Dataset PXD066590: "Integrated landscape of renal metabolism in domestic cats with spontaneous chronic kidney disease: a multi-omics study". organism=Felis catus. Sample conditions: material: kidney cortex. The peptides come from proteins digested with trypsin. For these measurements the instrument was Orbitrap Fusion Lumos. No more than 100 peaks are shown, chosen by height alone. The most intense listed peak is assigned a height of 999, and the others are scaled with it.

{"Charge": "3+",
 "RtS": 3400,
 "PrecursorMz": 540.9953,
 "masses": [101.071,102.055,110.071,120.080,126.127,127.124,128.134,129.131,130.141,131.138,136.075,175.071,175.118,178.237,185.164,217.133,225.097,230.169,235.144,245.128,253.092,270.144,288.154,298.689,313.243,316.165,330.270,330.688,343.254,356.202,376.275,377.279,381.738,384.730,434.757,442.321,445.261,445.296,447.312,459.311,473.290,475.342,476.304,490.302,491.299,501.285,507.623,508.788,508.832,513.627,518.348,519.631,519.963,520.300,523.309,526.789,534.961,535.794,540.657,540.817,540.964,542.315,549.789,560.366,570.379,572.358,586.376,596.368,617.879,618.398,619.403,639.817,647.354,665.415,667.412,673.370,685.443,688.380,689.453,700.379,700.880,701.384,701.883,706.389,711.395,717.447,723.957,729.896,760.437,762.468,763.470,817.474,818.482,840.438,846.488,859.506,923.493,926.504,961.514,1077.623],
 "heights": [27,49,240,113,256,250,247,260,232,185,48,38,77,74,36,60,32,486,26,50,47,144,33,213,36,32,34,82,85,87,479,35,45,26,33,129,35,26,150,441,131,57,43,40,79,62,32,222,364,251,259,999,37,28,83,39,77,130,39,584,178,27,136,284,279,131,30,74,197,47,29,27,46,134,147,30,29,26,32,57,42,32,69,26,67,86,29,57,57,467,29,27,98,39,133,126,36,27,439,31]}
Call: SSLVDK(+229.16)PFAAK(+229.16), 0.99
Calculated mass: 1619.9652 Da
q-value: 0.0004
Observed mass: 1619.964 Da
Residues the ladder does not order: none
Peak annotations: 376.28 = y1 | 447.31 = y2 | 518.35 = y3 | 665.42 = y4 | 762.47 = y5 | 381.74 = y5++ | 560.37 = y6++ | 617.88 = y7++ | 667.41 = y8++ | 723.96 = y9++ | 175.07 = b2 | 288.15 = b3 | 859.51 = b6 | 270.14 = b3-H2O | 316.17 = internal PFA | 572.36 = internal VDK(+229.16) | 685.44 = internal LVDK(+229.16) | 120.08 = Imm-F | 230.17 = cleaved tag | 126.13 = reporter | 127.12 = reporter | 128.13 = reporter | 129.13 = reporter | 130.14 = reporter | 131.14 = reporter | 377.28 = y1 13C | 763.47 = y5 13C